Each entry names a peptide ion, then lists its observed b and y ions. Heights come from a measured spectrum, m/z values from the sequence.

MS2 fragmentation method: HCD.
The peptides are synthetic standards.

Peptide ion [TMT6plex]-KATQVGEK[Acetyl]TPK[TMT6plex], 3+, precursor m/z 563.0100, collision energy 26
Masse 237.168 Int. 8 <y2++>
Masse 265.679 Int. 2 <b3++>
Masse 287.692 Int. 4 <y3++>
Masse 329.708 Int. 2 <b4++>
Masse 372.744 Int. 6 <y4++>
Masse 376.276 Int. 18 <y1>
Masse 379.242 Int. 5 <b5++>
Masse 407.753 Int. 3 <b6++>
Masse 429.302 Int. 5 <b2>
Masse 437.266 Int. 2 <y5++>
Masse 465.777 Int. 4 <y6++>
Masse 472.274 Int. 3 <b7++>
Masse 473.328 Int. 100 <y2>
Masse 515.311 Int. 4 <y7++>
Masse 530.350 Int. 5 <b3>
Masse 557.327 Int. 42 <b8++>
Masse 574.376 Int. 33 <y3>
Masse 607.851 Int. 16 <b9++>
Masse 658.409 Int. 17 <b4>
Masse 665.382 Int. 5 <y10++>
Masse 744.482 Int. 9 <y4>
Masse 757.477 Int. 15 <b5>
Masse 814.498 Int. 5 <b6>
Masse 873.524 Int. 2 <y5>
Masse 930.546 Int. 11 <y6>
Masse 943.541 Int. 8 <b7>

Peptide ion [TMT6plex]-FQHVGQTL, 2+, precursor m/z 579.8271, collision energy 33
Masse 132.102 Int. 7 <y1>
Masse 233.150 Int. 32 <y2>
Masse 361.208 Int. 4 <y3>
Masse 371.216 Int. 37 <b4++>
Masse 377.239 Int. 9 <b1>
Masse 399.727 Int. 53 <b5++>
Masse 418.230 Int. 2 <y4>
Masse 463.756 Int. 100 <b6++>
Masse 514.280 Int. 33 <b7++>
Masse 517.298 Int. 4 <y5>
Masse 642.356 Int. 82 <b3>
Masse 654.357 Int. 3 <y6>
Masse 741.424 Int. 32 <b4>
Masse 798.446 Int. 15 <b5>
Masse 926.505 Int. 5 <b6>

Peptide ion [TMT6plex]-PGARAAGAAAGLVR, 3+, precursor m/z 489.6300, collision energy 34
Masse 175.119 Int. 75 <y1>
Masse 258.169 Int. 2 <y5++>
Masse 274.187 Int. 4 <y2>
Masse 293.687 Int. 1 <y6++>
Masse 306.195 Int. 33 <b4++>
Masse 341.714 Int. 5 <b5++>
Masse 377.232 Int. 2 <b6++>
Masse 384.244 Int. 5 <b2>
Masse 387.271 Int. 2 <y3>
Masse 405.743 Int. 4 <b7++>
Masse 441.261 Int. 5 <b8++>
Masse 444.293 Int. 20 <y4>
Masse 455.282 Int. 8 <b3>
Masse 476.780 Int. 15 <b9++>
Masse 506.804 Int. 2 <y11++>
Masse 512.298 Int. 11 <b10++>
Masse 515.330 Int. 25 <y5>
Masse 540.809 Int. 100 <b11++>
Masse 542.323 Int. 2 <y12++>
Masse 570.833 Int. 8 <y13++>
Masse 586.367 Int. 22 <y6>
Masse 597.351 Int. 89 <b12++>
Masse 646.885 Int. 34 <b13++>
Masse 657.404 Int. 30 <y7>
Masse 714.426 Int. 19 <y8>
Masse 785.463 Int. 9 <y9>
Masse 856.500 Int. 12 <y10>
Masse 1080.611 Int. 6 <b11>
Masse 1193.695 Int. 3 <b12>

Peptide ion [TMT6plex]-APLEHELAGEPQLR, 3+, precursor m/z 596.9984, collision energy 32
Masse 175.119 Int. 6 <y1>
Masse 288.203 Int. 1 <y2>
Masse 301.207 Int. 9 <b1>
Masse 389.226 Int. 77 <b5++>
Masse 398.260 Int. 2 <b2>
Masse 453.748 Int. 100 <b6++>
Masse 510.290 Int. 26 <b7++>
Masse 511.344 Int. 11 <b3>
Masse 513.314 Int. 31 <y4>
Masse 545.808 Int. 12 <b8++>
Masse 574.319 Int. 5 <b9++>
Masse 575.304 Int. 7 <y10++>
Masse 638.840 Int. 7 <b10++>
Masse 640.387 Int. 73 <b4>
Masse 642.357 Int. 4 <y5>
Masse 699.378 Int. 36 <y6>
Masse 744.894 Int. 3 <y13++>
Masse 751.396 Int. 1 <b12++>
Masse 770.416 Int. 51 <y7>
Masse 777.446 Int. 5 <b5>
Masse 883.500 Int. 47 <y8>
Masse 906.488 Int. 2 <b6>
Masse 1012.542 Int. 23 <y9>
Masse 1149.601 Int. 2 <y10>

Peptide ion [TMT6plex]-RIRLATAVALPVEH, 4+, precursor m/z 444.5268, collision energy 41
Masse 156.077 Int. 100 <y1>
Masse 241.124 Int. 18 <y4++>
Masse 285.119 Int. 32 <y2>
Masse 314.213 Int. 4 <b6+++>
Masse 328.232 Int. 5 <b3++>
Masse 337.892 Int. 6 <b7+++>
Masse 370.915 Int. 2 <b8+++>
Masse 384.188 Int. 15 <y3>
Masse 386.271 Int. 4 <b1>
Masse 420.292 Int. 5 <b5++>
Masse 470.816 Int. 32 <b6++>
Masse 481.241 Int. 38 <y4>
Masse 506.335 Int. 95 <b7++>
Masse 555.869 Int. 72 <b8++>
Masse 591.388 Int. 33 <b9++>
Masse 594.325 Int. 6 <y5>
Masse 647.930 Int. 2 <b10++>
Masse 695.414 Int. 1 <y13++>
Masse 940.625 Int. 2 <b6>
Masse 1011.662 Int. 4 <b7>

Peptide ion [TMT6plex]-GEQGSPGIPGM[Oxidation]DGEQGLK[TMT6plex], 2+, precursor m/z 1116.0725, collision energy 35
Masse 287.192 Int. 6 <b1>
Masse 376.276 Int. 39 <y1>
Masse 416.234 Int. 22 <b2>
Masse 489.360 Int. 10 <y2>
Masse 544.293 Int. 21 <b3>
Masse 546.381 Int. 26 <y3>
Masse 601.314 Int. 24 <b4>
Masse 638.824 Int. 6 <y10++>
Masse 674.440 Int. 18 <y4>
Masse 688.346 Int. 65 <b5>
Masse 772.403 Int. 1 <y13++>
Masse 803.482 Int. 3 <y5>
Masse 842.421 Int. 61 <b7>
Masse 860.504 Int. 64 <y6>
Masse 955.505 Int. 100 <b8>
Masse 975.531 Int. 15 <y7>
Masse 1052.557 Int. 3 <b9>
Masse 1109.579 Int. 3 <b10>
Masse 1122.566 Int. 1 <y8>
Masse 1276.641 Int. 30 <y10>
Masse 1371.641 Int. 6 <b12>
Masse 1446.746 Int. 2 <y12>
Masse 1543.799 Int. 7 <y13>
Masse 1557.705 Int. 1 <b14>

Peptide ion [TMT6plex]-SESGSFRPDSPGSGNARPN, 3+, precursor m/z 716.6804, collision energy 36
Masse 230.114 Int. 7 <y2>
Masse 317.202 Int. 2 <b1>
Masse 435.215 Int. 2 <y9++>
Masse 446.245 Int. 2 <b2>
Masse 490.754 Int. 11 <b7++>
Masse 590.298 Int. 2 <b4>
Masse 596.793 Int. 42 <b9++>
Masse 640.309 Int. 16 <b10++>
Masse 677.330 Int. 5 <b5>
Masse 717.347 Int. 100 <b12++>
Masse 760.863 Int. 1 <b13++>
Masse 772.370 Int. 2 <y8>
Masse 789.373 Int. 2 <b14++>
Masse 824.399 Int. 2 <b6>
Masse 846.395 Int. 4 <b15++>
Masse 851.898 Int. 2 <y17++>
Masse 869.422 Int. 5 <y9>
Masse 881.913 Int. 2 <b16++>
Masse 956.454 Int. 11 <y10>
Masse 1168.534 Int. 2 <y12>

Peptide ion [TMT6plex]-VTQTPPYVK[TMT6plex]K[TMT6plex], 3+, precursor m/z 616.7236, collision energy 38
Masse 329.239 Int. 34 <b1>
Masse 367.270 Int. 4 <y2++>
Masse 376.276 Int. 22 <y1>
Masse 416.805 Int. 6 <y3++>
Masse 430.286 Int. 15 <b2>
Masse 498.336 Int. 3 <y4++>
Masse 546.863 Int. 15 <y5++>
Masse 558.345 Int. 28 <b3>
Masse 595.389 Int. 100 <y6++>
Masse 645.913 Int. 18 <y7++>
Masse 659.393 Int. 44 <b4>
Masse 709.942 Int. 4 <y8++>
Masse 733.534 Int. 10 <y2>
Masse 736.948 Int. 4 <b9++>
Masse 760.466 Int. 21 <y9++>
Masse 832.602 Int. 5 <y3>
Masse 995.665 Int. 4 <y4>
Masse 1016.561 Int. 2 <b7>
Masse 1092.718 Int. 11 <y5>
Masse 1115.630 Int. 2 <b8>
Masse 1189.771 Int. 17 <y6>
Masse 1290.819 Int. 2 <y7>

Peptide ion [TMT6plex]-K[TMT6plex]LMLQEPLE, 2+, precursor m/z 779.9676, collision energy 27
Masse 148.060 Int. 1 <y1>
Masse 261.145 Int. 9 <y2>
Masse 358.197 Int. 62 <y3>
Masse 472.822 Int. 5 <b4++>
Masse 487.240 Int. 8 <y4>
Masse 536.851 Int. 19 <b5++>
Masse 601.373 Int. 100 <b6++>
Masse 615.298 Int. 3 <y5>
Masse 649.899 Int. 35 <b7++>
Masse 700.512 Int. 3 <b2>
Masse 706.441 Int. 67 <b8++>
Masse 728.383 Int. 1 <y6>
Masse 831.553 Int. 5 <b3>
Masse 944.637 Int. 7 <b4>
Masse 1072.695 Int. 12 <b5>
Masse 1201.738 Int. 35 <b6>

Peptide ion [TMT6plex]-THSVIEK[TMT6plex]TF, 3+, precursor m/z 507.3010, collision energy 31
Masse 166.086 Int. 7 <y1>
Masse 234.642 Int. 31 <b2++>
Masse 267.134 Int. 11 <y2>
Masse 278.158 Int. 92 <b3++>
Masse 327.692 Int. 52 <b4++>
Masse 331.218 Int. 6 <b1>
Masse 384.234 Int. 14 <b5++>
Masse 433.763 Int. 3 <y5++>
Masse 448.756 Int. 12 <b6++>
Masse 468.277 Int. 39 <b2>
Masse 555.309 Int. 62 <b3>
Masse 624.392 Int. 61 <y3>
Masse 627.385 Int. 24 <b7++>
Masse 654.377 Int. 52 <b4>
Masse 677.908 Int. 2 <b8++>
Masse 753.434 Int. 100 <y4>
Masse 767.461 Int. 7 <b5>
Masse 866.518 Int. 93 <y5>
Masse 896.504 Int. 3 <b6>
Masse 965.587 Int. 9 <y6>
Masse 1052.619 Int. 3 <y7>

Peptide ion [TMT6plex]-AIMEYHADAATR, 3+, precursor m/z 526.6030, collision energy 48
Masse 175.119 Int. 37 <y1>
Masse 276.167 Int. 6 <y2>
Masse 301.207 Int. 83 <b1>
Masse 347.204 Int. 5 <y3>
Masse 371.186 Int. 5 <y7++>
Masse 414.291 Int. 100 <b2>
Masse 418.241 Int. 69 <y4>
Masse 533.268 Int. 18 <y5>
Masse 545.332 Int. 63 <b3>
Masse 580.784 Int. 3 <b8++>
Masse 604.305 Int. 33 <y6>
Masse 674.374 Int. 62 <b4>
Masse 741.364 Int. 6 <y7>
Masse 837.438 Int. 9 <b5>
Masse 904.427 Int. 2 <y8>

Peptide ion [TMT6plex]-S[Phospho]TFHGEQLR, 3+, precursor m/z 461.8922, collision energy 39
Masse 175.119 Int. 31 <y1>
Masse 288.203 Int. 6 <y2>
Masse 370.196 Int. 26 <y6++>
Masse 391.675 Int. 3 <b4++>
Masse 397.169 Int. 4 <b1>
Masse 416.262 Int. 14 <y3>
Masse 420.186 Int. 2 <b5++>
Masse 443.730 Int. 1 <y7++>
Masse 484.707 Int. 4 <b6++>
Masse 498.216 Int. 1 <b2>
Masse 545.304 Int. 11 <y4>
Masse 548.737 Int. 2 <b7++>
Masse 602.326 Int. 100 <y5>
Masse 645.285 Int. 5 <b3>
Masse 739.385 Int. 14 <y6>